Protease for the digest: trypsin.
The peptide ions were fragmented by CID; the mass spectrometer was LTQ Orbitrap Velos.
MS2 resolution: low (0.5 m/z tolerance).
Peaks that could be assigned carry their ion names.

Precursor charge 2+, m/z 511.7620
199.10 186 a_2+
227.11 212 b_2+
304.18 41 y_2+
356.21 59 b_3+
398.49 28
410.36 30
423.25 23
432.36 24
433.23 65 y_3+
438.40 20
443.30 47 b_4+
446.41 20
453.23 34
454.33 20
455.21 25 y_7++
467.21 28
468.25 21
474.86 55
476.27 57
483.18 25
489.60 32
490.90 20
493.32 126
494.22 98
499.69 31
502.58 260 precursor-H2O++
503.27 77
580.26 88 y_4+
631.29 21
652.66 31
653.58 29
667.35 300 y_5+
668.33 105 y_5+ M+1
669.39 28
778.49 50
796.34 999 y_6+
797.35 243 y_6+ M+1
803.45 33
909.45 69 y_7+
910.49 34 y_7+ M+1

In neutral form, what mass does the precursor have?
That works out to 1021.509 Da: (m/z − 1.00728) × 2.

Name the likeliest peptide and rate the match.
ILESFEER
Confidence: confident

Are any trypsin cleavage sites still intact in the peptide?
None present.

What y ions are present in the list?
y2, y3, y4, y5, y6 and y7.

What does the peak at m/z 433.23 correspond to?
m/z 433.23 = y_3+; the last 3 residues (EER), charge 1+.

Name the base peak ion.
At m/z 796.34 the ion is y_6+, which denotes the last 6 residues (ESFEER), charge 1+.